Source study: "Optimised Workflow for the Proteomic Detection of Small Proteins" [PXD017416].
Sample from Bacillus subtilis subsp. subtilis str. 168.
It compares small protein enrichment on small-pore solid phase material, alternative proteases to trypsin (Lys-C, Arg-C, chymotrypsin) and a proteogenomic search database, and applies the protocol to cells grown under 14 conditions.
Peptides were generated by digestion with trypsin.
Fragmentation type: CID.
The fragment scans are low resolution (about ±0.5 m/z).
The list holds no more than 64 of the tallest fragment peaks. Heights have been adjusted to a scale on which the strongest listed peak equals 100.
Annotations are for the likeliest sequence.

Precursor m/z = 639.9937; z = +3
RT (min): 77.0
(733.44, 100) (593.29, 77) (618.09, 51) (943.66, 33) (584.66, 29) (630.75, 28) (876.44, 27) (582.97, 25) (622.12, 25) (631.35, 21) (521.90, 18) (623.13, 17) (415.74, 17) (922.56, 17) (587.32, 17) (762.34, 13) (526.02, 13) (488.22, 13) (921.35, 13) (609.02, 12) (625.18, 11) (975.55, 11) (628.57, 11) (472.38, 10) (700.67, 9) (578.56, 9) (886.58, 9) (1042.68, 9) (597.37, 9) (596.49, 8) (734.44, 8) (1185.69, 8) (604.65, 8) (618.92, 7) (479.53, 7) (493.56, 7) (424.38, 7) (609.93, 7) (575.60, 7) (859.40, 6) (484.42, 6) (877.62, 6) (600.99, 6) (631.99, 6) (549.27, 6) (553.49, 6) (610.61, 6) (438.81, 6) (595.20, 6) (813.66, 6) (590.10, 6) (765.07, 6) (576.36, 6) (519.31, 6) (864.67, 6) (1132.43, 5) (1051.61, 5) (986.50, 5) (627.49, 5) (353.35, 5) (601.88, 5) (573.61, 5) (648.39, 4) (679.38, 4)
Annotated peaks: y_4 (519.31); y_5 +E (648.39); y_6 +N (762.34); y_7 +N (876.44); y_7++ (438.81); y_8 +V (975.55); y_8++ (488.22); y_10 +PI (1185.69); y_10++ (593.29); b_6 (733.44); b_7++ +P (415.74); b_8 +I (943.66); b_9 +V (1042.68); b_9++ (521.90); b_12++ +NNE (700.67); b_13++ +E (765.07); b_15++ +DQ (886.58); y_5-NH3 (631.35); y_7-NH3 (859.40); b_8++ or b_3-H2O (472.38); b_6 13C (734.44); y_7 13C (877.62)
Ranking:
1) [+57.0215]-YRISGVPIVNNEEDQK	45%
2) another sequence or form	55%